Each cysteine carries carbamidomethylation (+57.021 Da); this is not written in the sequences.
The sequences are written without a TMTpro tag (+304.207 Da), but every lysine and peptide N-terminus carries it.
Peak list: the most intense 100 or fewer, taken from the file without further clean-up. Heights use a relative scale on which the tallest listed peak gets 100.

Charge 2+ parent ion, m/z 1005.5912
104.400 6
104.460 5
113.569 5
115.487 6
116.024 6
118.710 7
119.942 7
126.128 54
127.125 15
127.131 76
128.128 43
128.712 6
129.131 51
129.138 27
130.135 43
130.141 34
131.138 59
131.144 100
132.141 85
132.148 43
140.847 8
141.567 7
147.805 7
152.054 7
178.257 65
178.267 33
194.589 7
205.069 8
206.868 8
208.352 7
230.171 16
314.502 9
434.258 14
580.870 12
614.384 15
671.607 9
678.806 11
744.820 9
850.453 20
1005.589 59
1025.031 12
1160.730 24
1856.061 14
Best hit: ELTSDNKYK
Posterior probability: 0.90
PTMs: only the fixed ones
Calculated monoisotopic mass: 2009.1615 Da
Precursor error: +3.2 ppm
Matched intensity: 73%
Bonds covered: 3 of 8
Source protein: Titin (Ttn, A2ASS6)
Protein positions: 8513-8521
Identified fragments: 126.128 is reporter; 127.125 is reporter; 127.131 is reporter; 128.128 is reporter; 129.131 is reporter; 129.138 is reporter; 130.135 is reporter; 130.141 is reporter; 131.138 is reporter; 131.144 is reporter; 132.141 is reporter; 132.148 is reporter; 434.258 is b1; 580.870 is y4 2+; 614.384 is y2; 850.453 is b5; 1005.589 is p 2+; 1160.730 is y4

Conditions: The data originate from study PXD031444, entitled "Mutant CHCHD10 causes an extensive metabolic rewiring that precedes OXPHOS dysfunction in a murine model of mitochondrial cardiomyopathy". Derived from Mus musculus. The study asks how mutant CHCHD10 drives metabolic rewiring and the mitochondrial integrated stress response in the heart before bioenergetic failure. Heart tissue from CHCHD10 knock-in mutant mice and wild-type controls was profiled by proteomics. Sample conditions: material: heart. Digested with trypsin. Setup: Orbitrap Fusion Lumos, HCD.